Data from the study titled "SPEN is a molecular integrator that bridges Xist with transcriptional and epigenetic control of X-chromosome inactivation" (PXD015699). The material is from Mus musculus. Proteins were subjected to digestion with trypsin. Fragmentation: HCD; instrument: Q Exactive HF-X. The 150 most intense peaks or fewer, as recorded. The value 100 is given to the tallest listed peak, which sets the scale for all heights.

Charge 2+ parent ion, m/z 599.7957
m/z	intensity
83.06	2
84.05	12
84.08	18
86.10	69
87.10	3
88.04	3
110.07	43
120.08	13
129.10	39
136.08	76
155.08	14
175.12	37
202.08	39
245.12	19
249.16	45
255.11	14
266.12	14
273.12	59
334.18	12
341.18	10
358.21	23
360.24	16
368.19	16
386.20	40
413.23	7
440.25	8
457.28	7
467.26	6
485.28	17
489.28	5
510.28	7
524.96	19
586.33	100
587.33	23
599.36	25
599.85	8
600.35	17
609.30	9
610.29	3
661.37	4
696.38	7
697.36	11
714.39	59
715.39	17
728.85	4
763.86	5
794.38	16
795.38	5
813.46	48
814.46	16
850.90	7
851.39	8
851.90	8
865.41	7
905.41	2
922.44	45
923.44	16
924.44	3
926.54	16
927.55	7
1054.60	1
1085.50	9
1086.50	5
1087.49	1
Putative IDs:
  IYGAGQSFAER, confident, 99%
Modifications: none
Error: -0.8 ppm
Explained intensity: 37%
Cleavages seen: 6 of 10
Taxon: Mus musculus
Precursor neutral mass: 1197.577 Da
Order taken from the database: G5-Q6, S7-E10
Peak annotations: 175.12 = y(1)+, 609.30 = y(5)+, 794.38 = y(7)+, 865.41 = y(8)+, 922.44 = y(9)+, 1085.50 = y(10)+, 334.18 = b(3)+, 905.41 = y(9)-NH3+, 249.16 = a(2)+, 255.11 = int(GQS-H2O), 273.12 = int(GQS), 84.05 = immonium E-H2O, 86.10 = immonium L/I, 120.08 = immonium F, 136.08 = immonium Y, 87.10 = immonium L/I isotope, 795.38 = y(7)+ isotope, 923.44 = y(9)+ isotope, 924.44 = y(9)+ 2nd isotope, 1086.50 = y(10)+ isotope